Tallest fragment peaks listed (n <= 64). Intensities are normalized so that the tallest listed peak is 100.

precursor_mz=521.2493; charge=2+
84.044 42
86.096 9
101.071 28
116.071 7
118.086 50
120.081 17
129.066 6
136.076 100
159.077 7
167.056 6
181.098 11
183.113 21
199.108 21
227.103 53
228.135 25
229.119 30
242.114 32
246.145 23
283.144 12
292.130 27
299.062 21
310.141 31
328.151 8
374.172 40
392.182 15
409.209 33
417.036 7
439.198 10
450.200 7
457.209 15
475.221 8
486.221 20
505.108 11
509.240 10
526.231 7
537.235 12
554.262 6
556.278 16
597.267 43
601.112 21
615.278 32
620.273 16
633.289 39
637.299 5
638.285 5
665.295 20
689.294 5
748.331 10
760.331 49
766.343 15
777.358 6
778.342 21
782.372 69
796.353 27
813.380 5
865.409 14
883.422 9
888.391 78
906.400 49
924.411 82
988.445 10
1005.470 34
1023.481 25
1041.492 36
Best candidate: ASTPEFYQV
ID confidence: 0.99
Also possible: none in contention
Modified residues: none
Formula: C48H68N10O16
Precursor mass error: +2.5 ppm
Intensity explained: 69%
Backbone bonds with an ion: 6 of 8
Protein's organism: Homo sapiens
Peaks accounted for: 84.044 is immonium E-H2O, 101.071 is immonium Q, 118.086 is y1, 120.081 is immonium F, 136.076 is immonium Y, 159.077 is b2, 181.098 is TP-H2O internal, 199.108 is TP internal, 227.103 is PE internal, 228.135 is y2-H2O, 229.119 is y2-NH3, 242.114 is b3-H2O, 246.145 is y2, 292.130 is YQ internal, 310.141 is TPE-H2O internal, 328.151 is TPE internal, 374.172 is PEF internal, 392.182 is y3-NH3, 409.209 is y3, 439.198 is FYQ internal, 475.221 is TPEF internal, 486.221 is b5, 537.235 is PEFY internal, 556.278 is y4, 615.278 is b6-H2O, 633.289 is b6, 665.295 is PEFYQ internal, 778.342 is b7-H2O, 782.372 is y6, 796.353 is b7, 865.409 is y7-H2O, 883.422 is y7, 906.400 is b8-H2O, 924.411 is b8, 1041.492 is precursor

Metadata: This one is from Homo sapiens. Sample conditions: run type: fraction series; strain: SK-N-MC expressing HLA-A*02:01; material: cells; health: Ewing sarcoma; treatment: untreated; extract: HLA class I peptides (bb7.2 immunoprecipitation); fraction: 9. Sample preparation did not include digestion with a protease. Tandem mass spectra were obtained on Orbitrap Fusion.